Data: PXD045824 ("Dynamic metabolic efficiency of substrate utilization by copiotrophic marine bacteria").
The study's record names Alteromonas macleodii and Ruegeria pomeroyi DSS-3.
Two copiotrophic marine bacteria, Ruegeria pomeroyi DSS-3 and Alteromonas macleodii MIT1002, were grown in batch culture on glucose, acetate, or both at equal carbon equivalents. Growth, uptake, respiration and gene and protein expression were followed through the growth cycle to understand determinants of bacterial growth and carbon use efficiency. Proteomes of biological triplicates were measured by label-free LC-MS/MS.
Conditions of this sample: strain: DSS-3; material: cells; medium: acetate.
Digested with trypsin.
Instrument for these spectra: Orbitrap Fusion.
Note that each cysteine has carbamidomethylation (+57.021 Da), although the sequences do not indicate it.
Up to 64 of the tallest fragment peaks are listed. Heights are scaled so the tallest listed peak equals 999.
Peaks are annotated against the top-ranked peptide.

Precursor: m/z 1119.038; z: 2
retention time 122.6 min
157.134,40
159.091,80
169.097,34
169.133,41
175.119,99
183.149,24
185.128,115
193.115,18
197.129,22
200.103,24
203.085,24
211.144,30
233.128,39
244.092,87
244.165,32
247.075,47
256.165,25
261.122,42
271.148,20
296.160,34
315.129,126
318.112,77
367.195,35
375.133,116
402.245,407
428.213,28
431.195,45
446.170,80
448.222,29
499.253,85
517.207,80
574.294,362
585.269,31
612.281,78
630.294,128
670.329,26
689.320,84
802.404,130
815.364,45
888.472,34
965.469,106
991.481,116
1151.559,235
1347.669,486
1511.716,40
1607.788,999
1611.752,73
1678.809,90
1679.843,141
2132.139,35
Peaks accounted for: 1607.788 y14, 1347.669 y12, 402.245 y4, 574.294 y6, 1151.559 y10, 802.404 y8, 630.294 b6, 315.129 int DQA, 375.133 int MDQ, 185.128 b2, 965.469 y9, 175.119 y1, 1678.809 y15, 244.092 int DQ, 689.320 y7, 446.170 int AMDQ, 159.091 imm. W, 612.281 b6-H2O, 318.112 int AMD, 247.075 int MD, 431.195 b4, 261.122 int PY, 169.133 int PV-CO, 157.134 a2, 233.128 int PY-CO, 169.097 int AP, 200.103 int QA, 203.085 int AM, 197.129 int PV
Top hit: LAMDQAPYPVWYLDGDGGIR (99%)
Cleavages seen: 12 of 19